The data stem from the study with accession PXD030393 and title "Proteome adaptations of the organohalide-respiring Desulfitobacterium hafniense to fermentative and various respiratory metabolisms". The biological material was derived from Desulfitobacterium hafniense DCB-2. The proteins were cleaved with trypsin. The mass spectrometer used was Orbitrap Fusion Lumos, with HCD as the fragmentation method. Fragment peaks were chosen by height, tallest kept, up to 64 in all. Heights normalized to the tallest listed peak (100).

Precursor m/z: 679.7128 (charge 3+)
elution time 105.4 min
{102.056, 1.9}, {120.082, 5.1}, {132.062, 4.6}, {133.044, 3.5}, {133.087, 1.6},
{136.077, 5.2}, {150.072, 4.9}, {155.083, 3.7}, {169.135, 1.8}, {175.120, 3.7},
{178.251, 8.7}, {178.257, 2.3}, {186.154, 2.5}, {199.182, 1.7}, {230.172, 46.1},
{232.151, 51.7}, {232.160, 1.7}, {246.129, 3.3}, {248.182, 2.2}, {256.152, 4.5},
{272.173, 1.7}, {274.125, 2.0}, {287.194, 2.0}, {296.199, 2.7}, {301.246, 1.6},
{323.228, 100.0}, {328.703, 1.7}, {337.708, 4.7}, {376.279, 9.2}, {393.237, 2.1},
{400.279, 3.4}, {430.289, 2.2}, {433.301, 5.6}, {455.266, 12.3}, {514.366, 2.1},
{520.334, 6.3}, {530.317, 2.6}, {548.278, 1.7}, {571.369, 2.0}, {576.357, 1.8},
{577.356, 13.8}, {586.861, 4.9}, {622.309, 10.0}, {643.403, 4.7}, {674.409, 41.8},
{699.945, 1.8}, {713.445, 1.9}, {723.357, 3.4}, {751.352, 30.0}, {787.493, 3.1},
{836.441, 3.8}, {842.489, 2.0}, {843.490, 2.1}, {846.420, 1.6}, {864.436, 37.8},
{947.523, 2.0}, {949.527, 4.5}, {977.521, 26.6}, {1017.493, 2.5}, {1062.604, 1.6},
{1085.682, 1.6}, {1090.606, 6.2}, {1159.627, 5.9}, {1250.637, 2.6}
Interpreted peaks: y1 +K(+229.16) = 376.28, y2 +G = 433.30, y3 +S = 520.33, y4 +G = 577.36, y5 +P = 674.41, y5++ = 337.71, y6 +L = 787.49, y7 +C(+57.02) = 947.52, b1 +(+229.16)-Y = 393.24, b4 +GGD = 622.31, b5 +E = 751.35, b6 +L = 864.44, b7 +L = 977.52, b8 +I = 1090.61, b9 +C(+57.02) = 1250.64, y5-H2O++ = 328.70, b6-H2O = 846.42, a5 = 723.36, a6 = 836.44, a7 = 949.53, a8 = 1062.60, E immonium = 102.06, C(cam) immonium = 133.04, Y immonium = 136.08, intact tag = 230.17
Peptide call: (+229.16)-YGGDELLIC(+57.02)LPGSGK(+229.16)
Est. probability: 0.99
Not ruled out: none
Mods: a TMT 6/10/11-plex tag on the N-terminus, carbamidomethylation on C9 and a TMT 6/10/11-plex tag on K15; Elemental formula: C85[13C]8H151N19[15N]2O27S; Theoretical neutral mass: 2036.1018 Da; Precursor error: +7.2 ppm; Intensity explained: 51%; Protein match: Diguanylate cyclase (Dhaf_3467, B8FQ24); Measured neutral mass: 2036.117 Da; Residues whose order the peaks leave open: G2-D4